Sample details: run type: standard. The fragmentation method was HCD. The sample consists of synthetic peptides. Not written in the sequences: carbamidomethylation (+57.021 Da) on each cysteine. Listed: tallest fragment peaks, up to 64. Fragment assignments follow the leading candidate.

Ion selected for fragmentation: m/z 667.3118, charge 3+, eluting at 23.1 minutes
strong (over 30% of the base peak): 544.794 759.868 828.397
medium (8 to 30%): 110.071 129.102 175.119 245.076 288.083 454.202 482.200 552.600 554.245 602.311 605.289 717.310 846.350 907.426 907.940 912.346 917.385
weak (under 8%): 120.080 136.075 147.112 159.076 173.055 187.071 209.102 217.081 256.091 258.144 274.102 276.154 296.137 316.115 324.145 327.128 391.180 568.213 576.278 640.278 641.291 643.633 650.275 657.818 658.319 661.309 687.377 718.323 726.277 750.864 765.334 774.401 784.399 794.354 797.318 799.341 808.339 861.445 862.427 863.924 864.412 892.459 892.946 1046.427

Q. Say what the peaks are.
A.
175.119: y1
687.377: y7
774.401: y8
861.445: y9
544.794: y11(2+)
602.311: y12(2+)
759.868: y14(2+)
828.397: y15(2+)
863.924: y16(2+)
576.278: y16(3+)
907.426: y17(2+)
605.289: y17(3+)
643.633: y18(3+)
187.071: b2
274.102: b3
482.200: b5
797.318: b7
912.346: b8
808.339: b16(2+)
657.818: y13-H2O(2+)
658.319: y13-NH3(2+)
750.864: y14-H2O(2+)
256.091: b3-H2O
327.128: b4-H2O
650.275: b6-H2O
799.341: b16-H2O(2+)
159.076: a2
454.202: a5
661.309: parent-H2O(3+)
209.102: AH internal
217.081: ED-CO internal
245.076: ED internal
296.137: SAH internal
316.115: EDA internal
324.145: HW internal
568.213: HWED internal
110.071: imm H

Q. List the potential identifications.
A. ADSAHWEDARSSGGTSPIR (confidence 99%)